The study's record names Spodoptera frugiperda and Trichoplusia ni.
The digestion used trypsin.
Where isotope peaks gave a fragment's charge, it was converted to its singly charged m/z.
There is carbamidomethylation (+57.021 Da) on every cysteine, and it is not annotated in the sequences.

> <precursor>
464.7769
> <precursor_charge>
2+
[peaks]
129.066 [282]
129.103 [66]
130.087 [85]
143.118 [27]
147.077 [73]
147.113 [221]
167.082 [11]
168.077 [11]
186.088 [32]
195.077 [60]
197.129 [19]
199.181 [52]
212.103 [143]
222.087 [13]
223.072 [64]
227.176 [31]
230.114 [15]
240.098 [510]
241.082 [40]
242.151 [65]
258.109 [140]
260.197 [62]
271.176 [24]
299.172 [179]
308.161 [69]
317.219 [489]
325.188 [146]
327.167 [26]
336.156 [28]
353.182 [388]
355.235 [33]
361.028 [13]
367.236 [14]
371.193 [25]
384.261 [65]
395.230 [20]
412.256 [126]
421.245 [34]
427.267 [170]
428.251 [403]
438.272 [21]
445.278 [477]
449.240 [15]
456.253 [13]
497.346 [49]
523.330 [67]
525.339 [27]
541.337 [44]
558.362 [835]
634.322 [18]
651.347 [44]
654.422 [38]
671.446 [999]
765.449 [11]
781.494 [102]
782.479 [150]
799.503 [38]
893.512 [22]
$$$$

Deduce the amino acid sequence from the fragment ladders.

Since the precursor at m/z 464.7769 has charge 2+, its neutral mass is 927.539 Da.

y ladder, starting at 19.018 for water plus a proton, read from the C-terminus:
y1 147.113: +128.095 = K
y2 260.197: +113.084 = L/I
y3 317.219: +57.022 = G
y4 445.278: +128.059 = Q
y5 558.362: +113.084 = L/I
y6 671.446: +113.084 = L/I
y7 799.503: +128.057 = Q
How far from the last y ion to MH+? 129.04 = E

b series, reading in from the N-terminus, initial value a proton (1.007):
b2 258.109: +257.102 = possibly A + W, or C(+57.02) + P, or E + Q (order not shown)
b3 371.193: +113.084 = L/I

matched_peptide = EQLLQGIK; calculated_mass = 927.539 Da. The mass differences alone cannot distinguish L from I.

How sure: 99%
Fragment matches: 671.45 = y6; 558.36 = y5; 240.10 = b2-H2O; 317.22 = y3; 445.28 = y4; 428.25 = y4-NH3; 353.18 = b3-H2O; 147.11 = y1; 299.17 = int LQG; 427.27 = y4-H2O; 782.48 = y7-NH3; 258.11 = b2; 412.26 = int LLQG; 130.09 = y1-NH3; 129.10 = y1-H2O; 242.15 = int QL; 260.20 = y2; 199.18 = int LL-CO; 541.34 = y5-NH3; 651.35 = b6-H2O; 241.08 = b2-NH3; 654.42 = y6-NH3; 799.50 = y7; 355.24 = int QLL; 186.09 = int QG; 227.18 = int LL; 371.19 = b3; 230.11 = a2